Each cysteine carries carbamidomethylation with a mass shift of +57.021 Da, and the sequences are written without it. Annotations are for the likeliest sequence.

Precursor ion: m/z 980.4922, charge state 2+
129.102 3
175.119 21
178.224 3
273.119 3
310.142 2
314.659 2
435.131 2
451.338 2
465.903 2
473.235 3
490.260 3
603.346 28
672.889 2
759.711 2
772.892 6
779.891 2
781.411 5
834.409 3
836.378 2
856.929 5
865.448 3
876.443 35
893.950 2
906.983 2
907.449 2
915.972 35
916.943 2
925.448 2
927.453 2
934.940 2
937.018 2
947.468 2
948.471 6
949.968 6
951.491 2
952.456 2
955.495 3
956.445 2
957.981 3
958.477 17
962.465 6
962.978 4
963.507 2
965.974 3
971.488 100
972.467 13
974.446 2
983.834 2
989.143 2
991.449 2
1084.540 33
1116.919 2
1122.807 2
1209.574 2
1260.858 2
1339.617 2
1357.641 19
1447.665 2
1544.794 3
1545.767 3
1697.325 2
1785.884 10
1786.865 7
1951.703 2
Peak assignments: 175.12 = y1, 490.26 = y4, 603.35 = y5, 876.44 = y8, 1209.57 = y11, 865.45 = y16++, 915.97 = y17++, 1084.54 = b10, 1357.64 = b13, 273.12 = y2-NH3, 473.24 = y4-NH3, 974.45 = y9-NH3, 772.89 = y14-NH3++, 856.93 = y16-NH3++, 907.45 = y17-NH3++, 310.14 = b3-H2O, 1339.62 = b13-H2O, 971.49 = p-H2O++
Peptide candidates:
1. ETPAPRVFADGTDLSIDR (confidence 0.99)
Modifications: none
Precursor mass error: +0.0 ppm
Share of listed intensity explained: 67%

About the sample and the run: Sample conditions: run type: standard. Fragmented by HCD. These are synthetic peptides, not a digest.